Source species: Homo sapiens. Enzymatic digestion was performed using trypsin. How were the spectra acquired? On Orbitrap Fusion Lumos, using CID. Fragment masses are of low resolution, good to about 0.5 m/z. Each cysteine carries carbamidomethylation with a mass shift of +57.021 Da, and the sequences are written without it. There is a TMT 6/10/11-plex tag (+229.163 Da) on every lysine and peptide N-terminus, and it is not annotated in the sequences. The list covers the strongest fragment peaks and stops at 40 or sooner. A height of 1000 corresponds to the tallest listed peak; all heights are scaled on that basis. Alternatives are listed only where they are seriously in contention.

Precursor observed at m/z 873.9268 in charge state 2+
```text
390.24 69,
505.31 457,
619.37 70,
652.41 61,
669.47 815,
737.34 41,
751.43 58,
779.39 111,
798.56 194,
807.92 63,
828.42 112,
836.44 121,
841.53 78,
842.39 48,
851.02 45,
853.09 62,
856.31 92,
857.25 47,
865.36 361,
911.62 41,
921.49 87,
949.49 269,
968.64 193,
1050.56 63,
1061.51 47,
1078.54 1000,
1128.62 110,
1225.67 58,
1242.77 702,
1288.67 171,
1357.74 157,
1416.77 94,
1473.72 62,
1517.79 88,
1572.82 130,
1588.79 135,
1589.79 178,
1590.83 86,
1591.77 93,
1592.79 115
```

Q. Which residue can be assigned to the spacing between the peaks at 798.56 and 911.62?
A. The separation is 113.06, consistent with leucine or isoleucine (L/I) at residue mass 113.08.

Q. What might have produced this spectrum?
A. CDNCGIEPIQGVR (99%)

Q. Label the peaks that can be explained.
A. y6 = 669.47, y7 = 798.56, y8 = 911.62, y9 = 968.64, y10 = 1128.62, y11 = 1242.77, y12 = 1357.74, b1 = 390.24, b2 = 505.31, b3 = 619.37, b4 = 779.39, b5 = 836.44, b6 = 949.49, b7 = 1078.54, b9 = 1288.67, b10 = 1416.77, b11 = 1473.72, b12 = 1572.82, y6-NH3 = 652.41, y11-NH3 = 1225.67, b7-NH3 = 1061.51, a4 = 751.43, a6 = 921.49, a7 = 1050.56, prec-H2O(2+) = 865.36

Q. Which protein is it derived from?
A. ZZ-type zinc finger-containing protein 3 (ZZZ3, Q8IYH5), residues 823 to 835.